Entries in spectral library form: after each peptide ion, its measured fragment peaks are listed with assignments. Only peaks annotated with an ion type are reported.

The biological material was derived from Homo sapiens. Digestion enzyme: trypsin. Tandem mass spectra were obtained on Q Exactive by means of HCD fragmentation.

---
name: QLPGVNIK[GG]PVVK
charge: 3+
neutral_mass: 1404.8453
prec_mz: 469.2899
mz: [101.072, 129.103, 130.087, 147.113, 214.155, 221.655, 224.140, 225.124, 228.171, 242.150, 246.182, 254.150, 271.140, 296.197, 368.194, 378.215, 439.270, 442.304, 453.283, 477.283, 481.280, 538.339, 582.859, 583.363, 591.329, 684.441, 797.525, 911.565]
abundance: [24, 67, 43, 54, 66, 7, 37, 8, 8, 17, 41, 28, 16, 19, 43, 14, 11, 100, 11, 7, 19, 11, 13, 15, 10, 35, 10, 10]
label: ["a1", "y1-H2O", "y1-NH3", "y1", "a2", "y4(2+)", "b2-H2O", "b2-NH3", "y2-H2O", "b2", "y2", "int PGV", "int GVN", "int PVV", "int PGVN", "b4-H2O", "int K[GG]PV", "y4", "int IK[GG]P", "b5-H2O", "int PGVNI", "int K[GG]PVV", "y10(2+)", "y10(2+) isotope", "b6-H2O", "y5", "y6", "y7"]
Chance of being right: 99%

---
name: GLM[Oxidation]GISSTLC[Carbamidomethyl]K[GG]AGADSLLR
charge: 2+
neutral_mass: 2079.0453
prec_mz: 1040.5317
mz: [143.118, 158.093, 171.113, 175.119, 201.124, 205.064, 254.150, 258.145, 261.126, 271.177, 288.203, 290.154, 300.138, 311.172, 318.149, 347.175, 375.171, 401.289, 405.181, 424.256, 460.260, 462.202, 474.214, 488.258, 488.320, 511.290, 547.293, 557.277, 575.288, 602.810, 603.349, 644.310, 674.385, 709.878, 731.407, 745.359, 753.391, 796.909, 802.444, 853.456, 858.440, 881.962, 923.482, 955.482, 1008.536, 1031.525, 1044.583, 1187.592, 1204.613, 1317.699, 1418.744, 1505.777, 1574.805, 1575.774, 1592.811, 1762.920]
abundance: [17, 4, 28, 46, 5, 36, 13, 7, 4, 4, 18, 22, 5, 20, 53, 12, 79, 12, 11, 34, 80, 6, 4, 26, 86, 15, 12, 5, 12, 4, 25, 4, 15, 4, 100, 4, 4, 12, 86, 4, 4, 6, 6, 8, 16, 5, 38, 5, 68, 42, 31, 43, 7, 4, 96, 13]
label: ["a2", "y1-NH3", "b2", "y1", "int IS", "int M[Oxidation]G", "b3-CH4SO", "int GIS", "int LM[Oxidation]", "y2-NH3", "y2", "a3", "b3-H2O", "b4-CH4SO", "b3", "a4", "b4", "y3", "int M[Oxidation]GIS", "b5-CH4SO", "a5", "int STLC[Carbamidomethyl]", "int C[Carbamidomethyl]K[GG]A", "b5", "y4", "b6-CH4SO", "a6", "b6-H2O", "b6", "y10(2+)", "y5", "b7-H2O", "y6", "y12(2+)", "y7", "b8-H2O", "y13(2+)", "y14(2+)", "y8", "y15(2+)", "b9-H2O", "y16(2+)", "y17-CH4SO(2+)", "y17(2+)", "precursor-CH4SO(2+)", "precursor-H2O(2+)", "y9", "y10-NH3", "y10", "y11", "y12", "y13", "y14-H2O", "y14-NH3", "y14", "y16"]
Chance of being right: 99%